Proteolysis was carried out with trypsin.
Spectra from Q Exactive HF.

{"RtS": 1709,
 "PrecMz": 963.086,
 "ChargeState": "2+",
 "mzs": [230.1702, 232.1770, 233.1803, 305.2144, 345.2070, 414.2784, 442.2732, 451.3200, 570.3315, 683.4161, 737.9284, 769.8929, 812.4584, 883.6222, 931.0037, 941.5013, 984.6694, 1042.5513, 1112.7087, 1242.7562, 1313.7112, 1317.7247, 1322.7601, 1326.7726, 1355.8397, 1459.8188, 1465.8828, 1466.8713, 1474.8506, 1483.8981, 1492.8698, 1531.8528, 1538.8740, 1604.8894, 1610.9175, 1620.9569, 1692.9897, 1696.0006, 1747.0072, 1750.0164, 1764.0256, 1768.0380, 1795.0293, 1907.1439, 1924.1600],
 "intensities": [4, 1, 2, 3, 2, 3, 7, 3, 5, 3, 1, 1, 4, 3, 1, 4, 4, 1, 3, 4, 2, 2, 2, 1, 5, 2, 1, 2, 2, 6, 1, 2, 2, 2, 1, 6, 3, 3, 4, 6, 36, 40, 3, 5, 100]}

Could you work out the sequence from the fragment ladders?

For precursor m/z 963.086 and charge 2+: neutral mass 1924.157 Da.

y series | from C-terminus | start H2O + H+ (19.018):
y1 451.3200: +432.3022 = K(+304.21)
y2 883.6222: +432.3022 = K(+304.21)
y3 984.6694: +101.0472 = T
y5 1242.7562: +258.0868 = possibly E + E
y6 1355.8397: +113.0835 = L/I
y7 1483.8981: +128.0584 = Q
Taking the last y ion from MH+ leaves 441.27 = H with the terminal +304.21

Start at 1.007 (a proton) and follow the b series from the N-terminus:
b1 442.2732: +441.2659 = H with the terminal +304.21
b2 570.3315: +128.0583 = Q
b3 683.4161: +113.0846 = L/I
b4 812.4584: +129.0423 = E
b5 941.5013: +129.0429 = E
b6 1042.5513: +101.0500 = T
b7 1474.8506: +432.2993 = K(+304.21)
Subtracting water and the last b ion from MH+: 432.30 = K(+304.21)

The peptide matched here is [TMTpro]-HQLEETK[TMTpro]K[TMTpro]; its mass is calculated as 1924.156 Da. Caveat: nothing in these steps tells L from I.

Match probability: 99%
What each peak is: 305.21 = tag ion; 414.28 = a1; 442.27 = b1; 451.32 = y1; 570.33 = b2; 683.42 = b3; 737.93 = b7++; 812.46 = b4; 883.62 = y2; 941.50 = b5; 984.67 = y3; 1042.55 = b6; 1242.76 = y5; 1355.84 = y6; 1465.88 = y7-H2O; 1466.87 = y7-NH3; 1474.85 = b7; 1483.90 = y7